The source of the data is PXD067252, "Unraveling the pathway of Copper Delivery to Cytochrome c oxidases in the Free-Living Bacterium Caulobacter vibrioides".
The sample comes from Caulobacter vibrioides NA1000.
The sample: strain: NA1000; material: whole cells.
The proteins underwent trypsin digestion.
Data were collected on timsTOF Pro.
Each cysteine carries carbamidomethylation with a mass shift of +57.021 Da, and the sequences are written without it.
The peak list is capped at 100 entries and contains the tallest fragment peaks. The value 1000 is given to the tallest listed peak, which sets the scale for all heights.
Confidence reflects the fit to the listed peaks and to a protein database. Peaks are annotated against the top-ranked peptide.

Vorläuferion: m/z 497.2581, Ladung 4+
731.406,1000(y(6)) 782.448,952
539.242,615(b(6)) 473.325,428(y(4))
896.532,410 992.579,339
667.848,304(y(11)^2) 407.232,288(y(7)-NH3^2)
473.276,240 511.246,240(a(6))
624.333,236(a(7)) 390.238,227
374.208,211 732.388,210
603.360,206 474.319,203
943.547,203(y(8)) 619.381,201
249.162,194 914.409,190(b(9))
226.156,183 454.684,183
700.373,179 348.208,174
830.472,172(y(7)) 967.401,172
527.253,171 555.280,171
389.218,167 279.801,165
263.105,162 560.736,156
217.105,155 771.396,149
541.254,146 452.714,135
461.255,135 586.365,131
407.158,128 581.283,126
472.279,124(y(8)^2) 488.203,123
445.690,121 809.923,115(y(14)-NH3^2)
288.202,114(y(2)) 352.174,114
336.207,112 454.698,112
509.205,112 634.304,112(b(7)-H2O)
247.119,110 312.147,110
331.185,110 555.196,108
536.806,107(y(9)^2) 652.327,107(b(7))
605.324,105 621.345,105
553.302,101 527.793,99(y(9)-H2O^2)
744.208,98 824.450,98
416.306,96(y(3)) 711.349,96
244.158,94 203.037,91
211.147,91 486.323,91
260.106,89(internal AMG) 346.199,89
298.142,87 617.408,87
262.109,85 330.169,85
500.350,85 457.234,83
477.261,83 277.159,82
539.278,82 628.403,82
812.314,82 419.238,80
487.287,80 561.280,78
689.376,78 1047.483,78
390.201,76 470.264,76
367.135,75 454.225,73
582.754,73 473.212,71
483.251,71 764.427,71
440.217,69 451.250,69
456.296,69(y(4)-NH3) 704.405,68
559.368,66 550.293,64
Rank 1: AAHAMGLFDELVEEGKLR (prob. 0.99)
PTMs: none | Molecular formula: C87H140N24O27S | Theoretical neutral mass: 1985.0040 Da | Share of listed intensity explained: 30% | Backbone bonds with an ion: 9 of 17 | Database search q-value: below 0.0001 | Stretches of unproven order: A1-G6, F8-D9, L17-R18